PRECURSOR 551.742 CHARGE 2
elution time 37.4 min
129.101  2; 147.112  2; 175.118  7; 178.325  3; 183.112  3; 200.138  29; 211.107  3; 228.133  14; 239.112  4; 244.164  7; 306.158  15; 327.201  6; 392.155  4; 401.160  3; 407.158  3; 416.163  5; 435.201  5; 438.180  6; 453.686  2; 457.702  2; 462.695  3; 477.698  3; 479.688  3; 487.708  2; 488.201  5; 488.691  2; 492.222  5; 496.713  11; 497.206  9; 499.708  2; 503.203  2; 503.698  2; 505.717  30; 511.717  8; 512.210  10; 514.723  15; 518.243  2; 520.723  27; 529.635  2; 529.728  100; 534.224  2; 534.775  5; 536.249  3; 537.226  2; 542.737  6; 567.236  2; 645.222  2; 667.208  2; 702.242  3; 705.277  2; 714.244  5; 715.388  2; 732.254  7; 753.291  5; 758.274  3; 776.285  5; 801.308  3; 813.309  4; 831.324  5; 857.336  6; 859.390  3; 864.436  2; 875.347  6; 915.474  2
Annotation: y1 (175.118); y2 (306.158); y3 (435.201); y4 (536.249); y6 (776.285); y7 (875.347); y7^2+ (438.180); b2 (228.133); b3 (327.201); b5 (567.236); y4-18 (518.243); y6-18 (758.274); y7-18 (857.336); b2-17 (211.107); a2 (200.138); p-18^2+ (542.737)
Best match: NLVSETEMR, carrying an aluminium ion in place of three protons (+23.958 Da) at an undetermined site
Match probability: 0.90
Neutral mass: 1101.469 Da

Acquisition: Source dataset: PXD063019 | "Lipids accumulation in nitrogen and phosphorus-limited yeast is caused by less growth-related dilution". Species listed for the study: Yarrowia lipolytica and Rhodotorula toruloides. Recorded for this sample: strain: IFO0880; material: cells; method: label-free data-dependent acquisition, Orbitrap Fusion Lumos. Digested with trypsin. Fragmentation = HCD.